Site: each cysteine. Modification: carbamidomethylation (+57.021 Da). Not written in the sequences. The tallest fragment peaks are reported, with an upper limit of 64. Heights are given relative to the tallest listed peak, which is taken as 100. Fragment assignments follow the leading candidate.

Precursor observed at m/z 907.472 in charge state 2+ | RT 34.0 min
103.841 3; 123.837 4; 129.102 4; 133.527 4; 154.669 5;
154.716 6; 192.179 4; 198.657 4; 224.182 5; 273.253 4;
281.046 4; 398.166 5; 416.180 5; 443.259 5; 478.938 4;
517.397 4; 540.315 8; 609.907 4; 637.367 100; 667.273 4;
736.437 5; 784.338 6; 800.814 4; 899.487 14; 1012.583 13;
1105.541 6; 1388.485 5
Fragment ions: 443.259 = y5; 540.315 = y6 +P; 637.367 = y7 +P; 736.437 = y8 +V; 1012.583 = y10 +IY; 416.180 = b5; 129.102 = y1-H2O; 398.166 = b5-H2O; 784.338 = b9-H2O
Call: DATGADATVIYVPPPGAAK
Reliability: strong, 90%
Modifications: none
Elemental formula: C81H128N20O27
Monoisotopic mass: 1812.9258 Da
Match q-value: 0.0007
Source protein: Reverse transcriptase domain-containing protein (ANN_20108, A0ABQ8SCC9)
Protein positions: 134-152
Species: Periplaneta americana
Observed mass: 1812.929 Da
Stretches of unproven order: D1-A5, D6-V9, I10-Y11, P15-K19

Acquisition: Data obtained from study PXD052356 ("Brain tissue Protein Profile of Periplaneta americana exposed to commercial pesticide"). The sample analysed here came from Periplaneta americana. Sample details: material: brain tissue; treatment: commercial pesticide (Laxman Rekha). The digestion used trypsin. Peptides were fragmented with HCD and the spectra were recorded on Q Exactive.